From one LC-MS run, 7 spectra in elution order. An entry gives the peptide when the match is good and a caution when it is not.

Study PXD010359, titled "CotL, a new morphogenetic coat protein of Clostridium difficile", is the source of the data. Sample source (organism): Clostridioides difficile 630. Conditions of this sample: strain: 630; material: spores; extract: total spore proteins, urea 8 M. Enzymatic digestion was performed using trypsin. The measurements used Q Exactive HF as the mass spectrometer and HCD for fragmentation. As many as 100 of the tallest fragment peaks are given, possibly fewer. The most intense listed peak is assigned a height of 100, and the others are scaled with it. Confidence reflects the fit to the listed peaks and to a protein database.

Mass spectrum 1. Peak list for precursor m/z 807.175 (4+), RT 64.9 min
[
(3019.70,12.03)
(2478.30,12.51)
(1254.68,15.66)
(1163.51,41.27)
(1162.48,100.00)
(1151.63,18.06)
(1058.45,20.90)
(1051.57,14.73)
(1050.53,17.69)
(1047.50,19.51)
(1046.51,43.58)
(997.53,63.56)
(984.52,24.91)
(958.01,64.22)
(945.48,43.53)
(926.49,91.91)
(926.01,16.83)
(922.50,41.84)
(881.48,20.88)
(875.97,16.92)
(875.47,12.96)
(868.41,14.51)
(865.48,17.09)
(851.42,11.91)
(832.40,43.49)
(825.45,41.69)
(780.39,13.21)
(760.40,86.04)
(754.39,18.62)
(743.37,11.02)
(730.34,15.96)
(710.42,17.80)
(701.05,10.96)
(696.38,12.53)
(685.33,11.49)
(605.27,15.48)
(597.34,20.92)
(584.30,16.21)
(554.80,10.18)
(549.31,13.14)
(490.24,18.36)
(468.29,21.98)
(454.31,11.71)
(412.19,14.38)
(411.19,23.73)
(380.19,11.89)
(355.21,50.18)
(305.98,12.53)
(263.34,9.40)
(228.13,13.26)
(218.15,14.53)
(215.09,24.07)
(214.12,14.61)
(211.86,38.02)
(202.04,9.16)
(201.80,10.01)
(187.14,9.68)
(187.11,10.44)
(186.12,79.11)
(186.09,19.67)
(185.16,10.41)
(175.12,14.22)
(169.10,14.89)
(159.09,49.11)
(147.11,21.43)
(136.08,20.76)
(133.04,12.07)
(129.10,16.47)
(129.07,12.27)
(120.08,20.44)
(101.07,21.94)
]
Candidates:
  RLALPNSEIM(+15.99)IHQPLGGAQGQATDIEIHAK isolated at M+1: 95%
Matched intensity: 41%
Backbone bonds with an ion: 18 of 29
Order not fixed by the main ion series: R1-L4, P5-E8, I9-I11, P14-L15, Q19-G20
Peaks accounted for: y1 147.11, y2 218.15, y3 355.21, y4 468.29, y5 597.34, y6 710.42, y7 825.45, y8 926.49, y9 997.53, b4 454.31, b8 881.48, b11 1254.68, b12²⁺ 696.38, b13²⁺ 760.40, b15²⁺ 865.48, b17²⁺ 922.50, b18²⁺ 958.01, b20²⁺ 1050.53, y1-H2O 129.10, internal GGA 186.09, internal LGG 228.13, internal EIH 380.19, immonium Q 101.07

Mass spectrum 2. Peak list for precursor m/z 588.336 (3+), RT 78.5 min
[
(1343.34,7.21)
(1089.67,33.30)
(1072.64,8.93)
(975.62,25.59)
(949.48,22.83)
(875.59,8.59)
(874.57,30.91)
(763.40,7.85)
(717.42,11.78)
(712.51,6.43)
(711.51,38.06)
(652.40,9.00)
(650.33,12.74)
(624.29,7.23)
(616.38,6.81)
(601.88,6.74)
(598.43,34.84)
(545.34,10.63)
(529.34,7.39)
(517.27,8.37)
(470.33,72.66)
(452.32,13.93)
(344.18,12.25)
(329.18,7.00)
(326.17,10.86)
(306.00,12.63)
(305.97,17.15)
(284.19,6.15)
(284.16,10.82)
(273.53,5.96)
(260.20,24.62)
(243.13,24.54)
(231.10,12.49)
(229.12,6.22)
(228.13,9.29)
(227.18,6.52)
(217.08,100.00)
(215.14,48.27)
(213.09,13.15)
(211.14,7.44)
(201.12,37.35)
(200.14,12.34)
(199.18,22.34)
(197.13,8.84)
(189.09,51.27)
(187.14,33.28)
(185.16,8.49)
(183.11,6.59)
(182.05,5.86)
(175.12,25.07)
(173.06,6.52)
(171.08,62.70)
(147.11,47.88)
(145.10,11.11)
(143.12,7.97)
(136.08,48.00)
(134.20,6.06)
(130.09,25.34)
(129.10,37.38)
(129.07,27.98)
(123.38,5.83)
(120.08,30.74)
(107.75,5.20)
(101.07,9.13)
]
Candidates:
  TDIETLNTYIKPIIK isolated at M+1: 90%
Matched intensity: 70%
Backbone bonds with an ion: 12 of 14
Order not fixed by the main ion series: T1-D2, I3-E4
Peaks accounted for: y1 147.11, y2 260.20, y3²⁺ 187.14, y4 470.33, y5 598.43, y6 711.51, y7 874.57, y8 975.62, y9 1089.67, y9²⁺ 545.34, y10²⁺ 601.88, y11²⁺ 652.40, b2 217.08, y1-H2O 129.10, y1-NH3 130.09, y4-H2O 452.32, y9-NH3 1072.64, a2 189.09, internal TL-H2O 197.13, internal II-CO 199.18, internal LN-CO 200.14, internal DI-CO 201.12, internal PI 211.14, internal ET-H2O 213.09, internal TL 215.14, internal II 227.18, internal LN 228.13, internal DI 229.12, internal ET 231.10, internal IE 243.13, internal IET-H2O 326.17, internal TLN 329.18, internal IET 344.18, immonium Y 136.08

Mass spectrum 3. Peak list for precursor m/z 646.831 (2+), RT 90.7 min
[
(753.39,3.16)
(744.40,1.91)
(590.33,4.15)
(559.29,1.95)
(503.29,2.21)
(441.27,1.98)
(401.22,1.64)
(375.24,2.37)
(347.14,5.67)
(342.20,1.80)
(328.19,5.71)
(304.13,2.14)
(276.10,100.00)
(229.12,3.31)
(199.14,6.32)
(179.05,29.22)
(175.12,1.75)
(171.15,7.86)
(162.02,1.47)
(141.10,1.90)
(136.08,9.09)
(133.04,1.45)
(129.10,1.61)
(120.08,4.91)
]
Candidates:
  VVELSSFIAAPC(+57.02): 99%
Matched intensity: 84%
Backbone bonds with an ion: 6 of 11
Order not fixed by the main ion series: S5-A9
Peaks accounted for: y1 179.05, y2 276.10, y3 347.14, b2 199.14, b3 328.19, b4 441.27, b7-H2O 744.40, a2 171.15, internal VE 229.12, internal VEL 342.20, immonium F 120.08, immonium C(cam) 133.04

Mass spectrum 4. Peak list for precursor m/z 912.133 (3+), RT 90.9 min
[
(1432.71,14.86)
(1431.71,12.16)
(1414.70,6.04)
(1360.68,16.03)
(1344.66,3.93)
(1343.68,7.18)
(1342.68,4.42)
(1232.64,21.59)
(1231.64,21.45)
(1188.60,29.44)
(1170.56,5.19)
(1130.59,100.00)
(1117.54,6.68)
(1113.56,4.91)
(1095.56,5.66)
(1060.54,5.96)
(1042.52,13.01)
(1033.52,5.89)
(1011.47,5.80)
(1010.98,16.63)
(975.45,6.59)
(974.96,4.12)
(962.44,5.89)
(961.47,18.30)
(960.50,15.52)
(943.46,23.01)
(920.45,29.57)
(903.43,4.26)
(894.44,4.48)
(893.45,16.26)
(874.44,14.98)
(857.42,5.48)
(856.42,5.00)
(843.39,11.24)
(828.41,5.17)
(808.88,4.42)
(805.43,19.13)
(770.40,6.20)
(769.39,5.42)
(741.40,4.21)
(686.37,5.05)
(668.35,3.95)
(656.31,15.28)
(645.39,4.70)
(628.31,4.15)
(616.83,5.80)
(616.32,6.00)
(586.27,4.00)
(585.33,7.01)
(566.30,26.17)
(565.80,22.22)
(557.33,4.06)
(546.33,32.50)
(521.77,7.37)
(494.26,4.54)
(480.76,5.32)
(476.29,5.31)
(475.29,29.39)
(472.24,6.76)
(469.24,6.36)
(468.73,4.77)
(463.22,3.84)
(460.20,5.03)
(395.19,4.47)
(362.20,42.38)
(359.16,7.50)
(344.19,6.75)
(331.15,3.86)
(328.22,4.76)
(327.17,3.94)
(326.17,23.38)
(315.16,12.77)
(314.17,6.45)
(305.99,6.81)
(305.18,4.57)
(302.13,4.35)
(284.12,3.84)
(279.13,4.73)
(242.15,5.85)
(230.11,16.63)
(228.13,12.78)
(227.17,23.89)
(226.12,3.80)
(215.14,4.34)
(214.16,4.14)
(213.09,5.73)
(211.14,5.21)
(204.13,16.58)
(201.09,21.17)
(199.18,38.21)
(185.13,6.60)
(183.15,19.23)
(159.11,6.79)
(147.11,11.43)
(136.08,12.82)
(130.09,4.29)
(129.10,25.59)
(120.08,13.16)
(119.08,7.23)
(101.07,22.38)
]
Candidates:
  LITQETGMSVQIAETPLDC(+57.02)VALGTGK isolated at M+2: 99%
Matched intensity: 78%
Backbone bonds with an ion: 22 of 25
Order not fixed by the main ion series: Q4-E5, G7-M8
Peaks accounted for: y1 147.11, y2 204.13, y3 305.18, y4 362.20, y5 475.29, y6 546.33, y7 645.39, y8 805.43, y9 920.45, y10 1033.52, y11 1130.59, y11²⁺ 565.80, y12 1231.64, y12²⁺ 616.32, y13 1360.68, y14 1431.71, b2 227.17, b3 328.22, b5 585.33, b6 686.37, b8 874.44, b9 961.47, b10 1060.54, b11 1188.60, y1-H2O 129.10, y1-NH3 130.09, y4-H2O 344.19, y9-NH3 903.43, y11-NH3 1113.56, y13-H2O 1342.68, y14-NH3 1414.70, y16-NH3²⁺ 828.41, b6-H2O 668.35, b8-H2O 856.42, b8-NH3 857.42, b9-H2O 943.46, b10-H2O 1042.52, a2 199.18, a5 557.33, internal PL-CO 183.15, internal IA 185.13, internal AE 201.09, internal PL 211.14, internal QI-CO 214.16, internal IT 215.14, internal VQ 228.13, internal TQ 230.11, internal QI 242.15, internal AET-H2O 284.12, internal AET 302.13, internal IAE 314.17, internal SVQ 315.16, internal PLD 326.17, internal C(+57.02)VA 331.15, internal TQE 359.16, internal PLDC(+57.02)VA 656.31, immonium Q 101.07, y11²⁺ M+1 566.30, y12 M+1 1232.64, y13-H2O M+1 1343.68, y14 M+1 1432.71

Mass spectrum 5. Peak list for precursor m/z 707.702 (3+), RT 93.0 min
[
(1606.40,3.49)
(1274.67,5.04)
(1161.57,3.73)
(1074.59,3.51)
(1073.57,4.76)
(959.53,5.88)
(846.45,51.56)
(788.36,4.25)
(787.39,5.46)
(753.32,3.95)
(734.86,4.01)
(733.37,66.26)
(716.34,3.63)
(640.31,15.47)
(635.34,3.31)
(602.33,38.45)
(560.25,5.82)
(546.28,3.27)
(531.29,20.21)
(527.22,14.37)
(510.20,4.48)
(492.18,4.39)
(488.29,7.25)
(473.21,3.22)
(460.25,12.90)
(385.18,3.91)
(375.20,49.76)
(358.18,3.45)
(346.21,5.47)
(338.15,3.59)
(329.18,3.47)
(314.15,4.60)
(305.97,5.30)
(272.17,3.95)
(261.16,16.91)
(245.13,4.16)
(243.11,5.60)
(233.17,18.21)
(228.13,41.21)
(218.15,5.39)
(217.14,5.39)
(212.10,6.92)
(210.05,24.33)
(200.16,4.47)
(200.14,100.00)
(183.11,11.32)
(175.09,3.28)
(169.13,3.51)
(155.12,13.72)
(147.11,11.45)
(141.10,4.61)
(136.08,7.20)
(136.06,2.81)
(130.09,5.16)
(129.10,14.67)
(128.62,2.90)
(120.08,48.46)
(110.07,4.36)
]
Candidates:
  NIFIFPNNSNIIMAANQAK isolated at M+1: 95%
Matched intensity: 79%
Backbone bonds with an ion: 15 of 18
Order not fixed by the main ion series: N1-I2, P6-N7, N8-S9
Peaks accounted for: y1 147.11, y2 218.15, y3 346.21, y4 460.25, y5 531.29, y6 602.33, y7 733.37, y9 959.53, y10 1073.57, b2 228.13, b3 375.20, b4 488.29, b5 635.34, b7 846.45, b10 1161.57, b11 1274.67, y1-H2O 129.10, y1-NH3 130.09, y3-NH3 329.18, y7-NH3 716.34, y14-NH3²⁺ 734.86, b3-NH3 358.18, a2 200.14, internal PN 212.10, internal IF-CO 233.17, internal NQ 243.11, internal FP 245.13, internal IF 261.16, internal ANQ 314.15, internal AANQ 385.18, internal FPNN 473.21, internal PNNSN 527.22, immonium F 120.08

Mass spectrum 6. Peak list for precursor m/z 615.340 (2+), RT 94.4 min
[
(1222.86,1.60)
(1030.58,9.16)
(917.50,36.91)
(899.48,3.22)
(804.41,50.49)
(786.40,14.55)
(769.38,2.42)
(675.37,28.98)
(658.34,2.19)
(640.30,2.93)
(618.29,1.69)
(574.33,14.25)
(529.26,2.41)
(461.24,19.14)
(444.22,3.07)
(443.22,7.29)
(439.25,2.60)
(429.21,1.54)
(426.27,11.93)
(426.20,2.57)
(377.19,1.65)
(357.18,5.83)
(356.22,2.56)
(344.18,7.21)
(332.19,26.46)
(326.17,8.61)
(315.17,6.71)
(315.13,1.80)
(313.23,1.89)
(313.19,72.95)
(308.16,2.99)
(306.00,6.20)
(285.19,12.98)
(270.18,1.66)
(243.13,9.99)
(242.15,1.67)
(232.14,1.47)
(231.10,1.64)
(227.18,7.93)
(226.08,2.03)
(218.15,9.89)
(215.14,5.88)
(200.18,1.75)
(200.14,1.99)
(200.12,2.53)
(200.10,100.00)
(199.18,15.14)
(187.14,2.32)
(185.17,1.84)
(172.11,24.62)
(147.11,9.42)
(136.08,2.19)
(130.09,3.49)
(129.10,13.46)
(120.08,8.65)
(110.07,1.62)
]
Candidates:
  (+43.01)-GVLLETLENAK: 90%
Matched intensity: 90%
Backbone bonds with an ion: 9 of 10
Order not fixed by the main ion series: G1-V2
Peaks accounted for: y1 147.11, y2 218.15, y3 332.19, y4 461.24, y5 574.33, y6 675.37, y7 804.41, y8 917.50, y9 1030.58, b2 200.10, b3 313.19, b4 426.27, y1-H2O 129.10, y1-NH3 130.09, y3-NH3 315.17, y4-H2O 443.22, y6-NH3 658.34, y7-H2O 786.40, y8-H2O 899.48, a2 172.11, a3 285.19, internal TL-CO 187.14, internal LL-CO 199.18, internal TL 215.14, internal LL 227.18, internal ET 231.10, internal LE 243.13, internal ENA 315.13, internal LET-H2O 326.17, internal LET 344.18, internal LLE 356.22, internal LEN 357.18

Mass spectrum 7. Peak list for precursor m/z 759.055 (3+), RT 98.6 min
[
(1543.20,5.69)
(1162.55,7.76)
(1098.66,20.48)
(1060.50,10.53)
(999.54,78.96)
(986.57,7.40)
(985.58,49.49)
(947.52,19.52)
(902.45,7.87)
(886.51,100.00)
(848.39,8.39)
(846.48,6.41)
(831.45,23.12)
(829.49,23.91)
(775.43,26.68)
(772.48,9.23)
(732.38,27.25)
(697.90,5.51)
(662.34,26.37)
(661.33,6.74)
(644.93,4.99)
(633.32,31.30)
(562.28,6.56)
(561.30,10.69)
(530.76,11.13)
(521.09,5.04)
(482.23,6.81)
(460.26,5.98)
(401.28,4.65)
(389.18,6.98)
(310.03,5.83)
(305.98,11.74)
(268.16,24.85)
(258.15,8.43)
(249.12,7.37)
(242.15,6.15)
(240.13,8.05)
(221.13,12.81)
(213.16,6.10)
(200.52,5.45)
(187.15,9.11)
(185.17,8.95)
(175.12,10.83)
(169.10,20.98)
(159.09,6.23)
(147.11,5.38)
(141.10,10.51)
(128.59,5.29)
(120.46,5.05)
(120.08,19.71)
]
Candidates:
  QEGIAYWVSAGLPAVVAC(+57.02)VQR isolated at M+1: 70%
  Q(+0.98)EGIAYWVSAGLPAVVAC(+57.02)VQR: 15%
Peaks accounted for (best match): y1 175.12, y4 562.28, y5 633.32, y6 732.38, y7 831.45, y9 999.54, b7 848.39, b11 1162.55, b5-NH3 482.23, internal VSA-H2O 240.13, internal GIA 242.15, internal VSA 258.15, internal GLP 268.16, immonium W 159.09
Apparently also in the isolation window: TFSAIGTYGMSVITAITAQNTK (3+, m/z 759.06): y1 147.11, b2 249.12, y5 561.30, y6 662.34, y7 775.43, y9 947.52